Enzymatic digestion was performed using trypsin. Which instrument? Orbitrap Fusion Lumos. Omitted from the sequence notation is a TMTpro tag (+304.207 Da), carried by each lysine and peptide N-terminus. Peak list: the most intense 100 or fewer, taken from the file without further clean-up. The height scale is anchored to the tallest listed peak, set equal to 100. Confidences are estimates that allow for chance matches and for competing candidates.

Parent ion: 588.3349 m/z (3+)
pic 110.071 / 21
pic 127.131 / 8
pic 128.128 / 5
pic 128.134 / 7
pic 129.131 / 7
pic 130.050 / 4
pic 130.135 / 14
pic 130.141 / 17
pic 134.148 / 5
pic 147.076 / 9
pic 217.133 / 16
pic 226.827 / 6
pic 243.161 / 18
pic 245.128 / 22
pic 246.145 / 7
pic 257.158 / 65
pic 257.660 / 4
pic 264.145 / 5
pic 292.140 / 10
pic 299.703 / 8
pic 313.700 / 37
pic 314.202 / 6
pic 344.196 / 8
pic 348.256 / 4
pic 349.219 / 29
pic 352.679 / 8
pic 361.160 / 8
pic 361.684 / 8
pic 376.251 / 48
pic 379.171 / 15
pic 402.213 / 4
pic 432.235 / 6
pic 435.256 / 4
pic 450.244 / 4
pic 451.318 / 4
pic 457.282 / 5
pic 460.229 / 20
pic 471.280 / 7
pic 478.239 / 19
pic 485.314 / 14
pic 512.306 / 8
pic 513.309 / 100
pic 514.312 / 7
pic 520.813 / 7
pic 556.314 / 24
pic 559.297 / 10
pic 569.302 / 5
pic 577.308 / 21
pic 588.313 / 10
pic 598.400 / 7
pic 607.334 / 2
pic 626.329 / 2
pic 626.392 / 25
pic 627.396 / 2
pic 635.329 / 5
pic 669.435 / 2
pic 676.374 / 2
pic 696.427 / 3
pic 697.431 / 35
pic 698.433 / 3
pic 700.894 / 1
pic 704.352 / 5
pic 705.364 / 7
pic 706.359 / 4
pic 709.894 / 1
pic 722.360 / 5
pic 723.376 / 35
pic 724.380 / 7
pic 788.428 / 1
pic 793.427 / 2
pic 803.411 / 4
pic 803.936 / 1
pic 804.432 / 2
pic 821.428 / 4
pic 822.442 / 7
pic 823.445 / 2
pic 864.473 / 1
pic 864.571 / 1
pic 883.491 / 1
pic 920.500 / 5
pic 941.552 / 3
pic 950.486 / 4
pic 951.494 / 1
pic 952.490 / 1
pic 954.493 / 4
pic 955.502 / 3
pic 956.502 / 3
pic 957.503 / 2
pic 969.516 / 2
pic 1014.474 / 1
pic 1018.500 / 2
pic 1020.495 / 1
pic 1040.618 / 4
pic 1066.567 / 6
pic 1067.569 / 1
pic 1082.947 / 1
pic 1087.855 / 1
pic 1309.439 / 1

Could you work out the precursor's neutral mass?
It comes to 1761.983 Da, via (m/z − 1.00728) × 3.

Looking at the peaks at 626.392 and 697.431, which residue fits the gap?
A difference of 71.039 is observed; it matches alanine (A), residue mass 71.037.

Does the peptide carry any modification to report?
The answer is no.

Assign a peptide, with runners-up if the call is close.
1. AHLAPFVPGHSVVQ | 0.99

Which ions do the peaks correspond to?
110.071 -> immonium H, 127.131 -> tag reporter, 128.128 -> tag reporter, 128.134 -> tag reporter, 129.131 -> tag reporter, 130.135 -> tag reporter, 130.141 -> tag reporter, 134.148 -> tag reporter, 147.076 -> y1, 217.133 -> internal-PF-CO, 245.128 -> internal-PF, 246.145 -> y2, 257.158 -> b2^2+, 257.660 -> b2^2+ 13C, 292.140 -> internal-PGH, 313.700 -> b3^2+, 314.202 -> b3^2+ 13C, 344.196 -> internal-PFV, 348.256 -> a1, 349.219 -> b4^2+, 376.251 -> b1, 379.171 -> internal-PGHS, 471.280 -> b6^2+, 478.239 -> internal-PGHSV, 485.314 -> a2, 513.309 -> b2, 514.312 -> b2 13C, 520.813 -> b7^2+, 569.302 -> y5, 577.308 -> internal-PGHSVV, 598.400 -> a3, 626.329 -> y6, 626.392 -> b3, 627.396 -> b3 13C, 635.329 -> internal-PFVPGH, 669.435 -> a4, 697.431 -> b4, 698.433 -> b4 13C, 700.894 -> b11-H2O^2+, 705.364 -> y7-H2O, 709.894 -> b11^2+, 723.376 -> y7, 724.380 -> y7 13C, 804.432 -> y8-H2O, 822.442 -> y8, 823.445 -> y8 13C, 941.552 -> b6, 969.516 -> y9, 1040.618 -> b7, 1066.567 -> y10, 1067.569 -> y10 13C